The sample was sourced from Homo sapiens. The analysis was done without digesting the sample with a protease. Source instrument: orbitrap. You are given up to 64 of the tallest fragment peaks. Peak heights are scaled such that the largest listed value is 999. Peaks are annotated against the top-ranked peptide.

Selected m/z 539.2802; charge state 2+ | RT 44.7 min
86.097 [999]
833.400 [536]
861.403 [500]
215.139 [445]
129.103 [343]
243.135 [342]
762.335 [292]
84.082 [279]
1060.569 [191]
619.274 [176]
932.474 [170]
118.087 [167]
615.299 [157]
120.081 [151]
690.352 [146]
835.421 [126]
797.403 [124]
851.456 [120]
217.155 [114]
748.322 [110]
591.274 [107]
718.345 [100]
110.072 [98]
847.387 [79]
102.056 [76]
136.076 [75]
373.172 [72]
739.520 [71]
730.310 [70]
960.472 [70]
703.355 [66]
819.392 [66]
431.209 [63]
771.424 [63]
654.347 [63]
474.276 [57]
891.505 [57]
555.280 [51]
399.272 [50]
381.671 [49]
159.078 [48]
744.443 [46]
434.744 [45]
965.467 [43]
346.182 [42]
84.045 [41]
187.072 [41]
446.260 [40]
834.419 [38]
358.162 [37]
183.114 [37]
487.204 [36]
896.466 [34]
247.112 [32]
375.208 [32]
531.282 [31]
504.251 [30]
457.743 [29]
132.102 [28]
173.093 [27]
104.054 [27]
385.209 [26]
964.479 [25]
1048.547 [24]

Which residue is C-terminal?
Valine, written V.

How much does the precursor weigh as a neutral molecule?
1076.546 Da, from (m/z − 1.00728) × 2.

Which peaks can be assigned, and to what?
mz,ion
118.087,y1
217.155,y2
835.421,y7
243.135,b2
358.162,b3
487.204,b4
615.299,b5
762.335,b6
381.671,b6^2
861.403,b7
431.209,b7^2
960.472,b8
771.424,y7-CH4SO
797.403,b7-CH4SO
215.139,a2
932.474,a8
247.112,int. M[Oxidation]V
346.182,int. M[Oxidation]VV
373.172,int. DEK
375.208,int. KM[Oxidation]V
474.276,int. KM[Oxidation]VV
504.251,int. EKM[Oxidation]V
84.045,immonium E-H2O
84.082,immonium K-NH3
86.097,immonium L/I
102.056,immonium E
104.054,immonium M

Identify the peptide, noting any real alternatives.
IEDEKM[Oxidation]VVV
How sure: secure

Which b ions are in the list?
b2, b3, b4, b5, b6, b7 and b8.

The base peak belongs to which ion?
mz=86.097; ion=immonium L/I; description=the immonium ion of leucine or isoleucine